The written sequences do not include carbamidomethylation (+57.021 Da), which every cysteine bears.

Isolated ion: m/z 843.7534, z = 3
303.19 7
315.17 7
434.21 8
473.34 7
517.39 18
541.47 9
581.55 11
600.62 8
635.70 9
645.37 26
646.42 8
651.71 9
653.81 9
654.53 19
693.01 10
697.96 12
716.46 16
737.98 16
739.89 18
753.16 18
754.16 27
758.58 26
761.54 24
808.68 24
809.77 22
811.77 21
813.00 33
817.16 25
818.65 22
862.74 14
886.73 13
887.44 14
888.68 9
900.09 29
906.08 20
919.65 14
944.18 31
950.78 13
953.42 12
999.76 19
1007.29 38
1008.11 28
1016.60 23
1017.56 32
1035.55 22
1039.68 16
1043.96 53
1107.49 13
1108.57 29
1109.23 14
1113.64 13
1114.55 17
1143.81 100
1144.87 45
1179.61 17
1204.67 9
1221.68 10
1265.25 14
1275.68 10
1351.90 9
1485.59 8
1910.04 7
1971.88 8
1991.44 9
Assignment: SK[Formyl]AEAESLYQSKYEELQITAGR
Posterior probability: 0.65
Other contenders: [Formyl]-SKAEAESLYQSKYEELQITAGR 0.15; S[Formyl]KAEAESLYQSKYEELQITAGR 0.10
From protein: Keratin, type II cytoskeletal 1 (KRT1, P04264)
Position in protein: 365-386
Protein's organism: Homo sapiens
Measured neutral mass: 2528.238 Da
Peak labels under the best match: 303.19 -> y3, 315.17 -> b3, 517.39 -> y5, 600.62 -> y15^3+, 645.37 -> y6, 646.42 -> y6 iso1, 654.53 -> y11^2+, 697.96 -> y12^2+, 753.16 -> y13-H2O^2+, 758.58 -> y7, 813.00 -> b14-H2O^2+, 886.73 -> b15^2+, 887.44 -> y8, 900.09 -> y15^2+, 1007.29 -> b17^2+, 1016.60 -> y9, 1043.96 -> y18^2+, 1143.81 -> y20^2+, 1179.61 -> y10, 1204.67 -> b11-H2O, 1221.68 -> y21^2+

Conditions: Derived from Arabidopsis thaliana. Cleavage enzyme: trypsin. Data were collected on LTQ Orbitrap Velos. The fragment scans are low resolution (about ±0.5 m/z).